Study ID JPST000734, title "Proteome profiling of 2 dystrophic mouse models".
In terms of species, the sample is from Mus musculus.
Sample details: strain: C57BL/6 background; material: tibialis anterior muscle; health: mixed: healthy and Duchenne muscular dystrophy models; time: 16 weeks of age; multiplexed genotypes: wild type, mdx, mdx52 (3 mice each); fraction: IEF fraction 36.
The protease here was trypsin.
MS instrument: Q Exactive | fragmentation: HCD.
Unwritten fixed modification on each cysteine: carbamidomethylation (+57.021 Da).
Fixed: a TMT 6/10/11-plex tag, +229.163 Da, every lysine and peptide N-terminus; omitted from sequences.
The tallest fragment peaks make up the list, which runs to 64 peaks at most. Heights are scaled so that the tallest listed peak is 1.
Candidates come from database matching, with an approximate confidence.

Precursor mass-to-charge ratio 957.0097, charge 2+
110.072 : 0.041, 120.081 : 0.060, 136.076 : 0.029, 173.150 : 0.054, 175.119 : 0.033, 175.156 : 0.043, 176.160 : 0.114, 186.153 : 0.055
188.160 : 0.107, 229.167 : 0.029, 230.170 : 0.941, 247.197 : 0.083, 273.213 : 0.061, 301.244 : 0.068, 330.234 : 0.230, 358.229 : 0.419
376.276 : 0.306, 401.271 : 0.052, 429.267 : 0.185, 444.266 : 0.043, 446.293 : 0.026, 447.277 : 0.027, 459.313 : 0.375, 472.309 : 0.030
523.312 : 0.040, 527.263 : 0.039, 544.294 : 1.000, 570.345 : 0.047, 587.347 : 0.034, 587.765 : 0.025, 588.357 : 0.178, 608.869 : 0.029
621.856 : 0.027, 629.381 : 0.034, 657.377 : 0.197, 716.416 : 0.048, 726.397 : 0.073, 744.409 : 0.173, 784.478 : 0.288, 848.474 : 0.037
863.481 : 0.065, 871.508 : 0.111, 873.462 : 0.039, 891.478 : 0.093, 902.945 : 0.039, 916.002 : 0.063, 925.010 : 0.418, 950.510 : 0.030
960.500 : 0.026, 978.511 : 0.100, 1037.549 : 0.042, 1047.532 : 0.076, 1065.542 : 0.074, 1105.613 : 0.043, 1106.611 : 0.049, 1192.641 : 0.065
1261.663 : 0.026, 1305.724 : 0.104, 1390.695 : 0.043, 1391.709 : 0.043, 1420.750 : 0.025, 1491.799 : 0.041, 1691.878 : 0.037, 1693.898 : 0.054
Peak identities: [(120.081, "imm F"), (230.170, "tag ion"), (330.234, "a1"), (358.229, "b1"), (376.276, "y1"), (401.271, "a2"), (429.267, "b2"), (459.313, "y2-CH4SO"), (523.312, "y2"), (527.263, "b3-NH3"), (544.294, "b3"), (588.357, "y3-CH4SO"), (629.381, "a4"), (657.377, "b4"), (716.416, "a5"), (726.397, "b5-H2O"), (744.409, "b5"), (784.478, "y5-CH4SO"), (848.474, "y5"), (863.481, "a6"), (871.508, "y6-CH4SO"), (873.462, "b6-H2O"), (891.478, "b6"), (925.010, "parent-CH4SO 2+"), (950.510, "a7"), (960.500, "b7-H2O"), (978.511, "b7"), (1037.549, "a8"), (1047.532, "b8-H2O"), (1065.542, "b8"), (1105.613, "y8-CH4SO"), (1106.611, "y8-CH4SO isotope"), (1192.641, "y9-CH4SO"), (1261.663, "b10"), (1305.724, "y10-CH4SO"), (1390.695, "b11"), (1391.709, "b11 isotope"), (1420.750, "y11-CH4SO"), (1491.799, "y12-CH4SO")]
Top hit: QADLSFSSPVEM(+15.99)K
Assignment confidence: 99%
Other possibilities: n/a
Modifications: oxidation on M12
Calculated mass: 1912.0018 Da
Mass error: +1.6 ppm
Share of listed intensity explained: 84%
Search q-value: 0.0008
Neutral mass: 1912.005 Da
Order not fixed by the main ion series: P9-V10